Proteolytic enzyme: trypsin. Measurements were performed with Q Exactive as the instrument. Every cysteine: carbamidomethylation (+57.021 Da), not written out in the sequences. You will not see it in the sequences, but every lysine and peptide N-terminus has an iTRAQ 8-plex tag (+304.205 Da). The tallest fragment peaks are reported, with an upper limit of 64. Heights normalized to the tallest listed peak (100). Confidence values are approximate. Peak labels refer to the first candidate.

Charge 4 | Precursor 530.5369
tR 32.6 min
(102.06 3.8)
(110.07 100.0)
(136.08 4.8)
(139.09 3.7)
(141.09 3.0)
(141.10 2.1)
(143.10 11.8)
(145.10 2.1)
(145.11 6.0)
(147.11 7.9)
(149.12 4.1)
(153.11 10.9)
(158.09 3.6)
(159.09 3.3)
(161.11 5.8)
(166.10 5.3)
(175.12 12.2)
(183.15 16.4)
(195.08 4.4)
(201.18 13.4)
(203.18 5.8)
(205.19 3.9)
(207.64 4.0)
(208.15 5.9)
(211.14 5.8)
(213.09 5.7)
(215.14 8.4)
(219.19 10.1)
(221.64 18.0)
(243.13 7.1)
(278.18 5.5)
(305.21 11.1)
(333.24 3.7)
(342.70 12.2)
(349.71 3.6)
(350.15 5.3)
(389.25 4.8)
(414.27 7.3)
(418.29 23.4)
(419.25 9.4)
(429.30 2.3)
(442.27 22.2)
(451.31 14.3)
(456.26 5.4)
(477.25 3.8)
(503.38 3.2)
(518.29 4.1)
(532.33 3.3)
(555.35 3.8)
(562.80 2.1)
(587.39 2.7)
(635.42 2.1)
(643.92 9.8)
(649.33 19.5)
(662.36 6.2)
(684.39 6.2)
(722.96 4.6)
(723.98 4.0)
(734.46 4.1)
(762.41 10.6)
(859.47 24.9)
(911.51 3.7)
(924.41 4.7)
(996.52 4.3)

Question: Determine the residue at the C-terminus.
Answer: Arginine (R)

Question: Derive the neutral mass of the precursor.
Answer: Mass (neutral) 2118.118 Da, computed as (m/z − 1.00728) × 4.

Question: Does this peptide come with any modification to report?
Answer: No, none to report.

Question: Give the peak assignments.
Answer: 175.12 [y1+ +R], 389.25 [y3+ +TL], 518.29 [y4+ +E], 649.33 [y5+ +M], 762.41 [y6+ +I], 859.47 [y7+ +P], 996.52 [y8+ +H], 442.27 [b1+ +H], 221.64 [b1++], 555.35 [b2+ +L], 278.18 [b2++], 684.39 [b3+ +E], 342.70 [b3++], 911.51 [b5+ +IN], 456.26 [b5++], 158.09 [y1-NH3+], 414.27 [a1+], 183.15 [internal PI-CO], 211.14 [internal PI], 213.09 [internal PD], 215.14 [internal TL], 243.13 [internal LE], 350.15 [internal PDH], 102.06 [immonium E], 110.07 [immonium H], 305.21 [whole tag]

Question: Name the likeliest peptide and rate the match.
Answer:
1) HLEINPDHPIMETLR, very high, 99%

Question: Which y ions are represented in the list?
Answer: y1, y3, y4, y5, y6, y7 and y8.

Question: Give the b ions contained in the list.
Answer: b1, b2, b3 and b5.

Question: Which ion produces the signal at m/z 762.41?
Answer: m/z 762.41, ion y6+, the last 6 residues (IMETLR), charge 1+.